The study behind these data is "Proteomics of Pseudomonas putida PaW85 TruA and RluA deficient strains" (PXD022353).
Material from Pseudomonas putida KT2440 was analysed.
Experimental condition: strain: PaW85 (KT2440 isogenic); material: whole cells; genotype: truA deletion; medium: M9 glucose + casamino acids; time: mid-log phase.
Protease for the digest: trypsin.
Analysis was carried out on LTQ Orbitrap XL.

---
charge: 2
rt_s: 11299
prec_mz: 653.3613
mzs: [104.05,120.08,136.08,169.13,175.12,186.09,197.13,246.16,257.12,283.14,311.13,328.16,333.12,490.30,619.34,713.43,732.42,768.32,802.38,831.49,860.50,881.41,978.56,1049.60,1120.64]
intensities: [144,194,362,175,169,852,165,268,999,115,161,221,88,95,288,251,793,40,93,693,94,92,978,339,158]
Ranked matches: {"ANAAFVLETLTR": 0.99}
Molecular formula: C58H96N16O18 | Calculated monoisotopic mass: 1304.7089 Da | Bond coverage: 8 of 11 | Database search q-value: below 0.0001 | Protein match: 4-hydroxythreonine-4-phosphate dehydrogenase (pdxA, Q88QT5) | Residues: 92-103 | Organism: Pseudomonas putida | Measured neutral mass: 1304.708 Da
Fragment annotation: 120.08 [imm. F] | 175.12 [y1] | 186.09 [b2] | 257.12 [b3] | 311.13 [b4-NH3] | 328.16 [b4] | 490.30 [y4] | 619.34 [y5] | 732.42 [y6] | 831.49 [y7] | 978.56 [y8] | 1049.60 [y9] | 1120.64 [y10]